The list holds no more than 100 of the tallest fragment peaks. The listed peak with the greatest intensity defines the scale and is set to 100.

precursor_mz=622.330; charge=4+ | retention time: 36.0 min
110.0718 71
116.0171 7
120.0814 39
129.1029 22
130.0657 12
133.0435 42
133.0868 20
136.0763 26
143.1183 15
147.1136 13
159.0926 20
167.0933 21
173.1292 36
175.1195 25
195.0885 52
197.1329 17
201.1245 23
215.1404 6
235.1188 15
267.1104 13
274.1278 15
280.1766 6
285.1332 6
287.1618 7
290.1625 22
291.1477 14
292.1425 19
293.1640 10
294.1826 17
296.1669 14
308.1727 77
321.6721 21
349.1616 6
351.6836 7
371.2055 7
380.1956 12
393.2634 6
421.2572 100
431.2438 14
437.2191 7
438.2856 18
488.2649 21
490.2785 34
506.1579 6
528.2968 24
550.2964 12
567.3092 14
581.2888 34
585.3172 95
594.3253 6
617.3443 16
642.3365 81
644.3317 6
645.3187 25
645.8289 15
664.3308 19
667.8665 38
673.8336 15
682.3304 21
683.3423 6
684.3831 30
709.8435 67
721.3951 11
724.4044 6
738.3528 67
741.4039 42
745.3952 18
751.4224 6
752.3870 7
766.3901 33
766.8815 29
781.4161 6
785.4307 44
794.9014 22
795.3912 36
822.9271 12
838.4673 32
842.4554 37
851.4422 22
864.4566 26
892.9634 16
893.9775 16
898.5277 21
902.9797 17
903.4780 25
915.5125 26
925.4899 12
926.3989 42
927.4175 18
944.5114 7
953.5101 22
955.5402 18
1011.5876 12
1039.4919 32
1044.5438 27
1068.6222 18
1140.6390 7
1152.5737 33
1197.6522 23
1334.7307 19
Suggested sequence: HGIIC[+57.0215]TEDLIHEILTVGPH[+57.0215]FK (prob. 0.75)
Precursor neutral mass: 2485.291 Da
Assigned peaks: {"110.0718": "immonium H", "120.0814": "immonium F", "129.1029": "y1-H2O", "133.0435": "immonium C(cam)", "147.1136": "y1", "167.0933": "a2", "173.1292": "internal TV-CO", "195.0885": "b2", "201.1245": "internal TV", "215.1404": "internal LT", "267.1104": "internal HE", "280.1766": "a3", "290.1625": "b3-H2O", "291.1477": "b5^2+", "292.1425": "internal PH[+57.0215]", "293.1640": "y4^2+", "294.1826": "y2", "308.1727": "b3", "321.6721": "y5^2+", "349.1616": "internal GPH[+57.0215]", "371.2055": "y6^2+", "380.1956": "internal IHE", "393.2634": "a4", "421.2572": "b4", "488.2649": "y3", "506.1579": "internal C[+57.0215]TED", "567.3092": "y4-H2O", "581.2888": "b5", "585.3172": "y4", "642.3365": "y5", "645.3187": "b11^2+", "664.3308": "b6-H2O", "667.8665": "y11^2+", "682.3304": "b6", "709.8435": "b12^2+", "724.4044": "y12^2+", "741.4039": "y6", "766.3901": "b13^2+", "822.9271": "b14^2+", "838.4673": "y14^2+", "842.4554": "y7", "893.9775": "y15-H2O^2+", "902.9797": "y15^2+", "903.4780": "y15^2+ iso1", "926.3989": "b8", "944.5114": "y16-H2O^2+", "953.5101": "y16^2+", "955.5402": "y8", "1039.4919": "b9", "1068.6222": "y9", "1152.5737": "b10", "1334.7307": "y11"}

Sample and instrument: Origin (species): Arabidopsis thaliana. Experimental condition: strain: Col-0; extract: anti-FLAG immunoprecipitation of pupylated proteins. Proteolysis: trypsin. Acquisition details: instrument Orbitrap Fusion Lumos, fragmentation HCD.